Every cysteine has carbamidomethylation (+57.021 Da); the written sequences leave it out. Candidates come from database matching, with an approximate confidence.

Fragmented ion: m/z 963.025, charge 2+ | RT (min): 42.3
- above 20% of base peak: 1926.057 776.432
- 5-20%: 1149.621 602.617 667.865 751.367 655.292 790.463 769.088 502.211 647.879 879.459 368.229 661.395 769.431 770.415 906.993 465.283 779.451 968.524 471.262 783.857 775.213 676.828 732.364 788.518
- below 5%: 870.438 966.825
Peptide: LITHPVDPALVHALTQAE
ID confidence: toss-up
Competing matches: none found
Measured neutral mass: 1924.035 Da
Fragment annotation:
- y11, 1149.62
- b4, 465.28
- b6, 661.40
- b7, 776.43
- y7-H2O, 751.37

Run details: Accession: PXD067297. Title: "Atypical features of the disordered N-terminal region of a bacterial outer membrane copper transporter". The material is from Caulobacter vibrioides NA1000. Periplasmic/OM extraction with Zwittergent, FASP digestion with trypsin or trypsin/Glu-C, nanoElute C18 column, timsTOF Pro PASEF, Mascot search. The sample: strain: NA1000; medium: PYE. Proteolytic enzyme: trypsin. MS used: timsTOF Pro.